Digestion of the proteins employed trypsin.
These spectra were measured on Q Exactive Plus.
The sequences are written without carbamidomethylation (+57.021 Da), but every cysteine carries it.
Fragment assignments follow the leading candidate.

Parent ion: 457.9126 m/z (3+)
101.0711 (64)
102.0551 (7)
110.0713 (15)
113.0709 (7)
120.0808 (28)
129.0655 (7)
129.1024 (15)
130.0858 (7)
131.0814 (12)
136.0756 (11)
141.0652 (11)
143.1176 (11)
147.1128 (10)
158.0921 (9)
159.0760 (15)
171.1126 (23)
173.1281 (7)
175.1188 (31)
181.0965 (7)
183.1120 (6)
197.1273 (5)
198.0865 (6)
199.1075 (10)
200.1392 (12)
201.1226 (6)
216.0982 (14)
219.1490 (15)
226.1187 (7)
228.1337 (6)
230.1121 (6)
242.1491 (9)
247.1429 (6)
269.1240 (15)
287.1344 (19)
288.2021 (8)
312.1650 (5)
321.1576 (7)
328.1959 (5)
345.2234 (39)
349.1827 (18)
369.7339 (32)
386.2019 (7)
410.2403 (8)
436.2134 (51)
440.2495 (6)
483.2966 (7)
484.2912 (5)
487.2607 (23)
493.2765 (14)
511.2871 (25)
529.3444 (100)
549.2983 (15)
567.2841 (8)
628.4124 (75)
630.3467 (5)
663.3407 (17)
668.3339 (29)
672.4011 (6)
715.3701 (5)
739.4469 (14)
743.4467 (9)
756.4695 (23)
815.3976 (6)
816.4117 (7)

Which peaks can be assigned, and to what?
y1	175.1188
y3	349.1827
y4	436.2134
y5	549.2983
y6	663.3407
b2	199.1075
b5	440.2495
b6	511.2871
y1-NH3	158.0921
b2-H2O	181.0965
b6-H2O	493.2765
a2	171.1126
a3	242.1491
PAG internal	226.1187
PAGLA internal	410.2403

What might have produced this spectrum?
1. TPAGLAPTNLSSSR 99%

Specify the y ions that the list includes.
y1, y3, y4, y5 and y6.